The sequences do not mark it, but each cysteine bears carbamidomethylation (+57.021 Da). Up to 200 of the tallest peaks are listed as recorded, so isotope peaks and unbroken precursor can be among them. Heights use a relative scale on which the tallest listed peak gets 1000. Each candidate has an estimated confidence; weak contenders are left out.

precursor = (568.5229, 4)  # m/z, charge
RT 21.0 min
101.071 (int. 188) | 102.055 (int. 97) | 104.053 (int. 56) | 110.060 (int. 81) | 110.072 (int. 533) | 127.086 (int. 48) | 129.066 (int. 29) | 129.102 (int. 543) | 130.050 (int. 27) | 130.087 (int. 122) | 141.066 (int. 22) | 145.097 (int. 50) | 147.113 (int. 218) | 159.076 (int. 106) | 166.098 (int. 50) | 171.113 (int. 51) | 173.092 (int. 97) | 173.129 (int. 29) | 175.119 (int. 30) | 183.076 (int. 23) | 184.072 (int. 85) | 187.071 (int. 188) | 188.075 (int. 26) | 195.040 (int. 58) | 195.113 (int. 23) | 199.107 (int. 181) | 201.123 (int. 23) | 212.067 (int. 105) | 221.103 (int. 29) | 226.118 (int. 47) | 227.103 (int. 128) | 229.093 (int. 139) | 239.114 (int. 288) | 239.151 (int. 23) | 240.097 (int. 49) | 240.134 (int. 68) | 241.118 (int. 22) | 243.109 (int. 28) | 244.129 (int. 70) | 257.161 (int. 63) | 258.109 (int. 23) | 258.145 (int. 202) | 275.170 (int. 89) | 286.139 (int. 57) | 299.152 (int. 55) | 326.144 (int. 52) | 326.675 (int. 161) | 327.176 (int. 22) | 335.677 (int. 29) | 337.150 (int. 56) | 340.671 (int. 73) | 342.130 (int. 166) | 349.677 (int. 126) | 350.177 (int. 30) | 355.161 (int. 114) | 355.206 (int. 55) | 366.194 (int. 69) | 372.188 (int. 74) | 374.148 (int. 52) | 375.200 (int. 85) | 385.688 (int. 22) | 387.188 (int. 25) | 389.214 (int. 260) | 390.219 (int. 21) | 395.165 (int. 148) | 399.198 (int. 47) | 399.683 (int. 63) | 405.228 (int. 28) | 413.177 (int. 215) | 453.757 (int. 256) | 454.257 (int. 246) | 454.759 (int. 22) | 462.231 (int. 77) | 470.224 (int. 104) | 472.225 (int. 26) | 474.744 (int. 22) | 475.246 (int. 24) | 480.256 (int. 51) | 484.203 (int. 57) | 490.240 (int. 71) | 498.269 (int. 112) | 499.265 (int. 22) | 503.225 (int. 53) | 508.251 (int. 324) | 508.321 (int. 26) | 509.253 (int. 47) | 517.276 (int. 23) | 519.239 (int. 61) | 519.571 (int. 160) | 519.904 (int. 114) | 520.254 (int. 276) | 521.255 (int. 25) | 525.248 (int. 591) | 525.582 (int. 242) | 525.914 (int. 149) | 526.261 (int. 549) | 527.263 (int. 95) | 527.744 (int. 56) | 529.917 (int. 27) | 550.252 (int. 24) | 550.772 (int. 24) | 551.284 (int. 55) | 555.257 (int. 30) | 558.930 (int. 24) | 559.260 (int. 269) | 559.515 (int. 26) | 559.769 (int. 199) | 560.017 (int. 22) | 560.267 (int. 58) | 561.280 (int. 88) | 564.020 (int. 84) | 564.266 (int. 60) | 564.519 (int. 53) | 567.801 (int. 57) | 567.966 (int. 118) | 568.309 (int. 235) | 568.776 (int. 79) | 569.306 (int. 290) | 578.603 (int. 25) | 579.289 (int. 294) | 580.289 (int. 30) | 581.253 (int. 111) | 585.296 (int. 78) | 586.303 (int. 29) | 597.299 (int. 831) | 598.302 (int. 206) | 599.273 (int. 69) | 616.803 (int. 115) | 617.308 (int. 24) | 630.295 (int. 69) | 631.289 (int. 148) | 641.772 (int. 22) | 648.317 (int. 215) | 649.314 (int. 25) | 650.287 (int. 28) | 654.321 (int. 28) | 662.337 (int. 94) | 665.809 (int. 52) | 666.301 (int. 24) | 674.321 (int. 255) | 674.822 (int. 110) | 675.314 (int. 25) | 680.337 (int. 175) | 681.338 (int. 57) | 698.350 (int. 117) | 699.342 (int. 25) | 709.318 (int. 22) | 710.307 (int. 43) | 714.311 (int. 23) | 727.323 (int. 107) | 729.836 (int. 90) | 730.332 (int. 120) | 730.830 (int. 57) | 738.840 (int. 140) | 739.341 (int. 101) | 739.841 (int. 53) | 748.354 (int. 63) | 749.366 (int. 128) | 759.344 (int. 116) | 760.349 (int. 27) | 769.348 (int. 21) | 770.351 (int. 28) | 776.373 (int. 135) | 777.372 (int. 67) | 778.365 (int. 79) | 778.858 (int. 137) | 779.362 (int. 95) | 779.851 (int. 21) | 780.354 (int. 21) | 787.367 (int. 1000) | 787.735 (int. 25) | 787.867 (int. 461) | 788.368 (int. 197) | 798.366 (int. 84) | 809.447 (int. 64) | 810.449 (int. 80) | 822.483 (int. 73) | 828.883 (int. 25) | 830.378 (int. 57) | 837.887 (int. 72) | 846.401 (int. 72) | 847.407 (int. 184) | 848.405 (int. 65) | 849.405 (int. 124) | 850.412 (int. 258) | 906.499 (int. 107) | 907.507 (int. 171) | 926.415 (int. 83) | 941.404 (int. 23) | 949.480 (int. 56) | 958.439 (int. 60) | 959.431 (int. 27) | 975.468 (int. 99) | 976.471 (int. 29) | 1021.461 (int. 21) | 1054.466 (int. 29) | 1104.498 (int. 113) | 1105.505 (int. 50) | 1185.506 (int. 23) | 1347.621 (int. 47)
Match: HTSSLATPEDKEQAQQMNQK - confident
PTMs: none; Chemical formula: C92H151N29O36S; Calculated monoisotopic mass: 2270.0597 Da; Explained intensity: 67%; Bond coverage: 17 of 19; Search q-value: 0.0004; Order taken from the database: H1-T2, K11-E12
What each peak is:
101.071	Q immonium
102.055	E immonium
104.053	M immonium
110.072	H immonium
129.102	y1-H2O
130.087	y1-NH3
145.097	int. AT-CO
147.113	y1
171.113	int. TP-CO
173.092	int. AT
173.129	int. SL-CO
195.113	y3(2+)
199.107	int. TP
201.123	int. SL
221.103	b2-H2O
227.103	int. PE
239.114	b2
240.097	int. EQ-H2O
243.109	int. NQ
244.129	int. DK
257.161	y2-H2O
258.109	int. EQ
258.145	y2-NH3
275.170	y2
299.152	b6(2+)
326.144	b3
340.671	b7-H2O(2+)
342.130	int. PED
349.677	b7(2+)
350.177	b7(2+) 13C
372.188	y3-NH3
374.148	int. QMN
389.214	y3
390.219	y3 13C
395.165	b4-H2O
413.177	b4
470.224	int. PEDK
498.269	a5
503.225	y4-NH3
508.251	b5-H2O
509.253	b5-H2O 13C
520.254	y4
521.255	y4 13C
525.248	y13(3+)
525.582	y13(3+) 13C
525.914	y13(3+) 13C2
526.261	b5
527.263	b5 13C
558.930	y14(3+)
564.020	precursor-H2O(4+)
564.266	precursor-NH3(4+)
564.519	precursor-NH3(4+) 13C
569.306	a6
579.289	b6-H2O
580.289	b6-H2O 13C
597.299	b6
598.302	b6 13C
616.803	y10(2+)
617.308	y10(2+) 13C
631.289	y5-NH3
648.317	y5
665.809	y11-NH3(2+)
666.301	b18(3+)
674.321	y11(2+)
674.822	y11(2+) 13C
680.337	b7-H2O
681.338	b7-H2O 13C
698.350	b7
727.323	int. PEDKEQ
729.836	y12-H2O(2+)
730.332	y12-NH3(2+)
730.830	y12-NH3(2+) 13C
738.840	y12(2+)
739.341	y12(2+) 13C
739.841	y12(2+) 13C2
748.354	b14(2+)
759.344	y6-NH3
760.349	y6-NH3 13C
776.373	y6
777.372	y6 13C
778.365	y13-H2O(2+)
778.858	y13-NH3(2+)
779.362	y13-NH3(2+) 13C
787.367	y13(2+)
787.867	y13(2+) 13C
788.368	y13(2+) 13C2
828.883	y14-H2O(2+)
830.378	y7-NH3
837.887	y14(2+)
847.407	y7
848.405	y7 13C
958.439	y8-NH3
975.468	y8
976.471	y8 13C
1021.461	b10-H2O
1054.466	b19-NH3(2+)
1347.621	y11

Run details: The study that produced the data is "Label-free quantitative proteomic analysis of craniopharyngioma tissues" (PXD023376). The sample originates from Homo sapiens. Experimental condition: material: tumor tissue; clinical group: adamantinomatous craniopharyngioma. The digest was prepared with trypsin. Spectra were acquired by HCD fragmentation; the instrument was Q Exactive Plus.